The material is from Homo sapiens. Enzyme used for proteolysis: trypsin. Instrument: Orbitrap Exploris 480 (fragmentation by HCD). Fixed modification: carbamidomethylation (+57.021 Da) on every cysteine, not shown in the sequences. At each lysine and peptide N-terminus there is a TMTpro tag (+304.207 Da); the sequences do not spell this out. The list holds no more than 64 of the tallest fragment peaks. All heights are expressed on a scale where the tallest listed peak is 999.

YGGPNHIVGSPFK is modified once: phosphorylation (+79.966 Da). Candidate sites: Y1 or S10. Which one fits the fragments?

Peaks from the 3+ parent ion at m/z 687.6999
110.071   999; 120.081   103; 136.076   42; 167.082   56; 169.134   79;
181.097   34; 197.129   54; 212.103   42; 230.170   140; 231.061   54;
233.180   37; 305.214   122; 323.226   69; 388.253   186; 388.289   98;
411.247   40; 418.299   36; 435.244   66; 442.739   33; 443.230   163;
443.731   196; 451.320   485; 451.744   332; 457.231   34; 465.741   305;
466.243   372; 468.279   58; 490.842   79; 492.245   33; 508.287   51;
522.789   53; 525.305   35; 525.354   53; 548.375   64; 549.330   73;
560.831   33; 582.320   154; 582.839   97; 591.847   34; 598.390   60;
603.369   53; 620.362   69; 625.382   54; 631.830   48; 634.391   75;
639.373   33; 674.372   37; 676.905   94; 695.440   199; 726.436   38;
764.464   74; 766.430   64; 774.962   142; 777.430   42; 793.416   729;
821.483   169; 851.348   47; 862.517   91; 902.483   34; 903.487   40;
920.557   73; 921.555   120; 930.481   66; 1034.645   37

The site is S10, that is, YGGPNHIVGS(+79.97)PFK. Take b6²⁺ at 465.741, b3 at 582.320 and b5 at 793.416: this evidence fits S10 and not Y1.

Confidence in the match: 99%
Peak annotations: 451.320 [y1]; 598.390 [y2]; 695.440 [y3]; 468.279 [b1]; 582.320 [b3]; 793.416 [b5]; 930.481 [b6]; 465.741 [b6²⁺]; 764.464 [y4-H3PO4]; 821.483 [y5-H3PO4]; 411.247 [y5-H3PO4²⁺]; 920.557 [y6-H3PO4]; 457.231 [b6-NH3²⁺]; 902.483 [a6]; 212.103 [internal-PN]; 110.071 [imm(H)]; 120.081 [imm(F)]; 136.076 [imm(Y)]; 305.214 [whole tag]